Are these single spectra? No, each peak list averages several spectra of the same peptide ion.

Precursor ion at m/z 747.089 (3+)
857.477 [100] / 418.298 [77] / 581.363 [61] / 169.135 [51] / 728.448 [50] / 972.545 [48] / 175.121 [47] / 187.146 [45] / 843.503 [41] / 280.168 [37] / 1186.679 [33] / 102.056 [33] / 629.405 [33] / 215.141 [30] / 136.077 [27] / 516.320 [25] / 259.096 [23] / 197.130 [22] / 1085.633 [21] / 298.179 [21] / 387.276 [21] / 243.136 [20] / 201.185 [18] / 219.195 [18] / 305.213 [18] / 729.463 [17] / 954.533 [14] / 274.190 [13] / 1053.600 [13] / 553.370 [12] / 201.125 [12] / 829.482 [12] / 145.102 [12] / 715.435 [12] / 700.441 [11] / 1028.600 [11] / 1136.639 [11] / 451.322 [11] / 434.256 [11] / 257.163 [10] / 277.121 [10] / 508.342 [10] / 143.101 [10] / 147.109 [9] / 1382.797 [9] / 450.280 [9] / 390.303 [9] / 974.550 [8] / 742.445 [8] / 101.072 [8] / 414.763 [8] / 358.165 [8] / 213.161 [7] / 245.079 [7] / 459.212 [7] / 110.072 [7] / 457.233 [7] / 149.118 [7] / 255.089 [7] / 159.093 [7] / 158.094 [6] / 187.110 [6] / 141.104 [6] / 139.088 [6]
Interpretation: (+304.21)-LYFEPVTLEDVLEIVR
Confidence: 99%
Close rivals: none close
Mods: an iTRAQ 8-plex tag on the N-terminus
Protein match: Carbamoyl phosphate synthase large chain (carB, P00968)
Residues: 616-631
Order taken from the database: F3-E4, D10-V11
Peak labels:
857.477 [100] [b4+] / 418.298 [77] [b1+] / 581.363 [61] [b2+] / 169.135 [51] [internal-PV-CO] / 728.448 [50] [unknown] / 972.545 [48] [y8+] / 175.121 [47] [y1+] / 187.146 [45] [internal-TL-CO] / 843.503 [41] [y7+] / 280.168 [37] [internal-PVT-H2O] / 1186.679 [33] [y10+] / 102.056 [33] [imm(E)] / 629.405 [33] [y5+] / 215.141 [30] [internal-TL] / 136.077 [27] [imm(Y)] / 516.320 [25] [y4+] / 259.096 [23] [unknown] / 197.130 [22] [internal-PV] / 1085.633 [21] [y9+] / 298.179 [21] [internal-PVT] / 387.276 [21] [y3+] / 243.136 [20] [internal-LE] / 201.185 [18] [unknown] / 219.195 [18] [unknown] / 305.213 [18] [cleaved tag] / 729.463 [17] [unknown] / 954.533 [14] [b5+] / 274.190 [13] [y2+] / 1053.600 [13] [b6+] / 553.370 [12] [a2+] / 201.125 [12] [internal-VT] / 829.482 [12] [a4+] / 145.102 [12] [unknown] / 715.435 [12] [unknown] / 700.441 [11] [a3+] / 1028.600 [11] [unknown] / 1136.639 [11] [b7-H2O+] / 451.322 [11] [unknown] / 434.256 [11] [unknown] / 257.163 [10] [y2-NH3+] / 277.121 [10] [internal-FE] / 508.342 [10] [unknown] / 143.101 [10] [unknown] / 147.109 [9] [unknown] / 1382.797 [9] [y12+] / 450.280 [9] [unknown] / 390.303 [9] [a1+] / 974.550 [8] [unknown] / 742.445 [8] [unknown] / 101.072 [8] [unknown] / 414.763 [8] [unknown] / 358.165 [8] [internal-LED] / 213.161 [7] [internal-VL] / 245.079 [7] [internal-ED] / 459.212 [7] [internal-TLED] / 110.072 [7] [unknown] / 457.233 [7] [internal-LEDV] / 149.118 [7] [unknown] / 255.089 [7] [unknown] / 159.093 [7] [unknown] / 158.094 [6] [y1-NH3+] / 187.110 [6] [unknown] / 141.104 [6] [unknown] / 139.088 [6] [unknown]

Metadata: Sample species: Escherichia coli. Ions fragmented via HCD.